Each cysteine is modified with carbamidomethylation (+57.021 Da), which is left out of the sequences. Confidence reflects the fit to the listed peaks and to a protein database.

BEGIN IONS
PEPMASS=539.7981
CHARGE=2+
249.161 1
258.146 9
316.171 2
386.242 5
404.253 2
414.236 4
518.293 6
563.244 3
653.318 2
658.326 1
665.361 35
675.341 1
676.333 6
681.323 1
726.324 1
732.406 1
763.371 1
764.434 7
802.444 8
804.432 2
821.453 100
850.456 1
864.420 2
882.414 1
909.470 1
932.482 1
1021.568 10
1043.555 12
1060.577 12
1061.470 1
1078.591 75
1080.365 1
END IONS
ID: GK[+72.0211]GVFNSGLK
Match probability: 0.90
PTMs: lactylation on K2
Chemical formula: C48H79N13O15
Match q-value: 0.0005
Protein's organism: Mus musculus
Measured neutral mass: 1077.582 Da
Assignments:
404.253,y4+
518.293,y5+ +N
665.361,y6+ +F
764.434,y7+ +V
821.453,y8+ +G
1021.568,y9+ +K[+72.0211]
258.146,b2+ +GK[+72.0211]
414.236,b4+ +GV
675.341,b6+ +FN
932.482,b9+ +SGL
386.242,y4-H2O+
804.432,y8-NH3+
658.326,b6-NH3+
1078.591,p+

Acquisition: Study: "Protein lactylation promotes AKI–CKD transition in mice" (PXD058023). Sample source (organism): Mus musculus. Sample details: material: kidney. Digestion enzyme: trypsin. The data come from timsTOF Pro. The software merged each recognised isotope cluster into one peak at charge 1.